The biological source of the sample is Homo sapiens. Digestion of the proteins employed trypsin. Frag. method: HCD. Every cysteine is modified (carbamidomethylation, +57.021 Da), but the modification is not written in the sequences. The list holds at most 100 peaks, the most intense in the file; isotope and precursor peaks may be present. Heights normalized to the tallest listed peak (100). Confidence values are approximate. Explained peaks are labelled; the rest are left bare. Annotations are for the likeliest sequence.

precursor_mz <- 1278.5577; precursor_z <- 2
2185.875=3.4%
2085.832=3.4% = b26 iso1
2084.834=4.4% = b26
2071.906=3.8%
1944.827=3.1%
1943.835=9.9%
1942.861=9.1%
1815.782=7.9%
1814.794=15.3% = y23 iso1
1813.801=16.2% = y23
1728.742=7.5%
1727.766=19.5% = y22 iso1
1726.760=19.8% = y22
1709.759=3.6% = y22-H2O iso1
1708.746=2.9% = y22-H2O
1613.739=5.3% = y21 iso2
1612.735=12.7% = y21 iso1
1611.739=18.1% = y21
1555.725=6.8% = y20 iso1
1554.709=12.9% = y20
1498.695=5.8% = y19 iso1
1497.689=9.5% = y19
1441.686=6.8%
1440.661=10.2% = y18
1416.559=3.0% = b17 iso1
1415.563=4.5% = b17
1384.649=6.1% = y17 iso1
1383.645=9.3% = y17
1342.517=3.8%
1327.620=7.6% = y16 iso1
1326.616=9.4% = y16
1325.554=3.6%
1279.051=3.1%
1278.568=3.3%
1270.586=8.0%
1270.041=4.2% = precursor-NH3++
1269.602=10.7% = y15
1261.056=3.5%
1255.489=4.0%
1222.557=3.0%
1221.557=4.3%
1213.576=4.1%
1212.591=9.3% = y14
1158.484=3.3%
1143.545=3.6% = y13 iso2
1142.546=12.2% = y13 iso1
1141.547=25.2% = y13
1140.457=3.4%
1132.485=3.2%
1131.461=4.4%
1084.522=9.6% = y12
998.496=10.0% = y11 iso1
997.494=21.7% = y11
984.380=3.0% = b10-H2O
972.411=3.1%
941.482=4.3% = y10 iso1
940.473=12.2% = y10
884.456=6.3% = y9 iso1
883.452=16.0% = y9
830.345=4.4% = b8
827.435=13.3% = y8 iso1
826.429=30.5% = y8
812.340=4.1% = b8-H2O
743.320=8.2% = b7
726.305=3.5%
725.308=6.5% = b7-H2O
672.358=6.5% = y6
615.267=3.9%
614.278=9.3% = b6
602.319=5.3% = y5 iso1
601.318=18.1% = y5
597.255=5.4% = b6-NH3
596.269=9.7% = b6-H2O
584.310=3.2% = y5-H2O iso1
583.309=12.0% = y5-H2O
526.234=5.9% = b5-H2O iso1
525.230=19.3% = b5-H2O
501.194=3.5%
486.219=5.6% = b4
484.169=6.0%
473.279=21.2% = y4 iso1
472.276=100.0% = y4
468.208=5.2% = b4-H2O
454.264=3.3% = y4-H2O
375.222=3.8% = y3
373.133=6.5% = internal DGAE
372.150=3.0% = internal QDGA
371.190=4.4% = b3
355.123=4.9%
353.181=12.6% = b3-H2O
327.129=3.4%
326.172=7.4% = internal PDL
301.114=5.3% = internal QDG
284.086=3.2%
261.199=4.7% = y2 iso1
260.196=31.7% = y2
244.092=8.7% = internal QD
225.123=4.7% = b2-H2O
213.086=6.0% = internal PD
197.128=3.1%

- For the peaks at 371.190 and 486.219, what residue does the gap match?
  It works out to 115.029, which fits aspartate (D) (residue mass 115.027).

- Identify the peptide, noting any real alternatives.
  ELQDGAESN[Deamidated]GGGGGGGAGSGGGPGAEPDLK
ID confidence: 99%